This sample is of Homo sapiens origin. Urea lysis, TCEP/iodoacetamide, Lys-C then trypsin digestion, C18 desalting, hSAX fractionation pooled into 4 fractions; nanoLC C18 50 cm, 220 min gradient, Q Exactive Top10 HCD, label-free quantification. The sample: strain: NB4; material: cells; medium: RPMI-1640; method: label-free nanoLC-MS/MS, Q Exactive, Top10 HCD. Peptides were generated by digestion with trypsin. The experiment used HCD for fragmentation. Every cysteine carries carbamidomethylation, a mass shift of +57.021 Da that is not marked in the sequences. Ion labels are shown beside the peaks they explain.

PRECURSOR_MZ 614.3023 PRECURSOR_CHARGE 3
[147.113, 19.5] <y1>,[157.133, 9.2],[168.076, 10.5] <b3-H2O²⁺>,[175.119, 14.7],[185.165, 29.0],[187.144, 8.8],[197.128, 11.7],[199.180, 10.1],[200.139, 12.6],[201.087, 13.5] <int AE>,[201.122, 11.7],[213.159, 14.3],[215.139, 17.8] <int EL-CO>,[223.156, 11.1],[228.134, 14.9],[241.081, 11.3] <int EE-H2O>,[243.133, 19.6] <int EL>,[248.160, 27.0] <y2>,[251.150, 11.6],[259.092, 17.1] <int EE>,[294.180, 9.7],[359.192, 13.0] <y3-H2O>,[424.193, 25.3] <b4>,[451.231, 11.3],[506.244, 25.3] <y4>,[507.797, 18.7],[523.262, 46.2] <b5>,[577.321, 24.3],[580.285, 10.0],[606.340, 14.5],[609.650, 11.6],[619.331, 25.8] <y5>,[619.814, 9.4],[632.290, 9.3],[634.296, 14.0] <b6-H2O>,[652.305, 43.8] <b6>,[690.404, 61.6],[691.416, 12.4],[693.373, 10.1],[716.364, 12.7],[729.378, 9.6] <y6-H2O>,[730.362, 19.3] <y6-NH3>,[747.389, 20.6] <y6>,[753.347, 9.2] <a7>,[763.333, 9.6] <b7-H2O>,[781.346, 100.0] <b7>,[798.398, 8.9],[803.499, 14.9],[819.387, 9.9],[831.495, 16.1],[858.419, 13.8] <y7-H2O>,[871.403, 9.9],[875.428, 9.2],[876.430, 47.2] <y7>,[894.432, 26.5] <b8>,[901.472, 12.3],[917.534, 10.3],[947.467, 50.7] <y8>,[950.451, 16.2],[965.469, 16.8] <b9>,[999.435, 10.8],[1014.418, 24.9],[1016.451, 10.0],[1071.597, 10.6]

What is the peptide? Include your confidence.
HSQAVEELAEQLEQ(+0.98)TK
Probability: 99%

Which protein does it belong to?
Myosin-9 (MYH9, P35579), residues 1194 to 1209.

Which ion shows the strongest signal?
That peak, m/z 781.346, is b7: the first 7 residues (HSQAVEE), charge 1+.

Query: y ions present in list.
y1, y2, y4, y5, y6, y7 and y8.